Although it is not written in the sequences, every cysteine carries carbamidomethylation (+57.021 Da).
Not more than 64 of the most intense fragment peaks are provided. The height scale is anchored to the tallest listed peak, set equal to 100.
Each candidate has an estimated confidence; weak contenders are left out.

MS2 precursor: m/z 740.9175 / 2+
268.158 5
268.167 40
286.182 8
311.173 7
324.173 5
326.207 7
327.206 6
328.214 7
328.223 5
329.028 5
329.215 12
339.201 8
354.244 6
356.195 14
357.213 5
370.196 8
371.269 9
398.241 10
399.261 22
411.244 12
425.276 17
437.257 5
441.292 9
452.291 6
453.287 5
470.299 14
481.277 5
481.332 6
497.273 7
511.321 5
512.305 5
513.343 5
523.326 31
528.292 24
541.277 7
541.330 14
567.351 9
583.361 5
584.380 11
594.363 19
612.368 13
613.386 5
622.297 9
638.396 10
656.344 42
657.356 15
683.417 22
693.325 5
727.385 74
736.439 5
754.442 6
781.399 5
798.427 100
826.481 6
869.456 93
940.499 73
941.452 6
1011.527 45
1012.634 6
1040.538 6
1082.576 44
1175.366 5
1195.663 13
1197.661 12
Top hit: ATLLAAAAAAQQQPR
How sure: very strong, 99%
Runners-up: nothing close
Mods: none
Formula: C63H109N21O20
Monoisotopic mass: 1479.8158 Da
Share of listed intensity explained: 72%
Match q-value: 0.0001
Order not fixed by the main ion series: A1-L3, Q12-R15
Peak labels: 528.292 y4 | 656.344 y5 | 727.385 y6 | 798.427 y7 | 869.456 y8 | 940.499 y9 | 1011.527 y10 | 1082.576 y11 | 1195.663 y12 | 399.261 b4 | 470.299 b5 | 541.330 b6 | 612.368 b7 | 683.417 b8 | 754.442 b9 | 781.399 y7-NH3 | 268.167 b3-H2O | 452.291 b5-H2O | 523.326 b6-H2O | 594.363 b7-H2O | 736.439 b9-H2O | 371.269 a4 | 513.343 a6 | 584.380 a7 | 327.206 int. LAAA | 328.223 int. TLL

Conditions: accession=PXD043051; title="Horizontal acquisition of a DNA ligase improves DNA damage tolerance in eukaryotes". In terms of species, the sample is from Adineta vaga. Conditions of this sample: material: whole animal soluble protein extract. The digest was prepared with trypsin. Note that the instrument was timsTOF Pro.